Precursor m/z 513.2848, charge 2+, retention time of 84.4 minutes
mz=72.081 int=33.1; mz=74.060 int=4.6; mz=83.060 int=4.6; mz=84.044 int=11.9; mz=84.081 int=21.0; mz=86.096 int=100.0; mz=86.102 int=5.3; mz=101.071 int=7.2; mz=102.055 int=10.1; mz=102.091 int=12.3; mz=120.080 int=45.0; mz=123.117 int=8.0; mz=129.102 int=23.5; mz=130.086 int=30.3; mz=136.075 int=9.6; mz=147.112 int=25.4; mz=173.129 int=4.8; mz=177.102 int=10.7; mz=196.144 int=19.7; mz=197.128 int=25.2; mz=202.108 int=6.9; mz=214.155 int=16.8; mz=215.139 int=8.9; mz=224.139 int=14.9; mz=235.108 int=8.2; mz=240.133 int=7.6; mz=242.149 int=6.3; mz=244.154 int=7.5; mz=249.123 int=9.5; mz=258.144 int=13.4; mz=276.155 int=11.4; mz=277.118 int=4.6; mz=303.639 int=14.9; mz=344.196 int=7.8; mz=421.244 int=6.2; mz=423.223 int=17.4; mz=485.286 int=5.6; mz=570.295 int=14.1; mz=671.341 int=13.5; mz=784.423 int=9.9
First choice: QLLTFFEK
Confidence in the match: confident
Modified residues: none
Theoretical neutral mass: 1024.5593 Da
Matched intensity: 72%
Observed mass: 1024.555 Da
Peak assignments: imm(L/I) (86.10) | imm(F) (120.08) | y1-17 (130.09) | y1 (147.11) | int(LT-18) (197.13) | y1-18 (129.10) | imm(K-17) (84.08) | y3 (423.22) | a2 (214.16) | b2-18 (224.14) | y4 (570.30) | y5 (671.34) | y2-18 (258.14) | imm(E-18) (84.04) | y2 (276.16) | imm(E) (102.06) | y6 (784.42) | int(TF) (249.12) | int(LT) (215.14) | a1 (101.07) | b2 (242.15) | imm(T) (74.06) | int(FE) (277.12)

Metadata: The study covers Caenorhabditis elegans and Homo sapiens. Proteolysis was carried out with trypsin. The fragmentation method was HCD, and the measurements were made on Q Exactive HF.